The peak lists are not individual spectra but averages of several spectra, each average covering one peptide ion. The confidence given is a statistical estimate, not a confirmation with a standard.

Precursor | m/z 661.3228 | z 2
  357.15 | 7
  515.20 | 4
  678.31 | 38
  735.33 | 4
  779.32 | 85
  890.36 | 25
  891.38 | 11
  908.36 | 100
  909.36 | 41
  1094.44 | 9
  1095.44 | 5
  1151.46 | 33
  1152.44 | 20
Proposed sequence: GLGWETTSDSLR
Probability correct: 90%
Modified residues: none
Molecular formula: C56H88N16O21
Calculated mass: 1320.6310 Da
Matched intensity: 96%
Backbone bonds with an ion: 5 of 11
Order not shown by the fragments: G1-L2, T7-R12
Peak annotations: y8 908.36; y7 779.32; y8 13C 909.36; y6 678.31; y10 1151.46; y8-H2O 890.36; y10 13C 1152.44; y9 1094.44; y3-H2O 357.15; y9 13C 1095.44; a5 515.20

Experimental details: organism=Zea mays. Which fragmentation method? HCD. Fragment masses are of low resolution, good to about 0.5 m/z.